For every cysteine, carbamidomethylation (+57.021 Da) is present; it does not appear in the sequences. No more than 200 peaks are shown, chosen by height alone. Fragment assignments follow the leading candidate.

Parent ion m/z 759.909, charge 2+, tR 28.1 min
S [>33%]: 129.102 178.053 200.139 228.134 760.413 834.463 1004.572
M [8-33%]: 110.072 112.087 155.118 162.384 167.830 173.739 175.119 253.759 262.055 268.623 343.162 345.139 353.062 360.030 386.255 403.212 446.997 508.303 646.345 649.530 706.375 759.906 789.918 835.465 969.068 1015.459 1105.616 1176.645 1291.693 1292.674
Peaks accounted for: 175.119 is y1+; 706.375 is y6+; 834.463 is y7+; 1004.572 is y9+; 1105.616 is y10+; 1176.645 is y11+; 1291.693 is y12+; 646.345 is y12++; 228.134 is b2+; 343.162 is b3+; 200.139 is a2+; 759.906 is parent++; 345.139 is int DATG; 112.087 is imm. R-NH3; 835.465 is y7+ isotope
Leading candidate: NLDATGIKSTLTER
Probability: 0.99
Theoretical neutral mass: 1517.8049 Da
Backbone bonds with an ion: 7 of 13
Protein match: Scaffold attachment factor B2 isoform X1 (LOC106613692, A0A1S3T528)
Residues: 39-52
Protein's organism: Salmo salar
Observed mass: 1517.803 Da

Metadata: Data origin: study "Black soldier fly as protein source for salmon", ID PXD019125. Sample organism: Salmo salar. Skin mucus soluble protein (20 µg in PBS, pH 8 with ammonium bicarbonate) digested with trypsin overnight; nanoLC (Ultimate 3000) coupled to Q Exactive LC-MS/MS; MaxQuant label-free (MaxLFQ) quantification against salmon proteome. Proteins were proteolysed with trypsin. Instrument and fragmentation method: Q Exactive, HCD.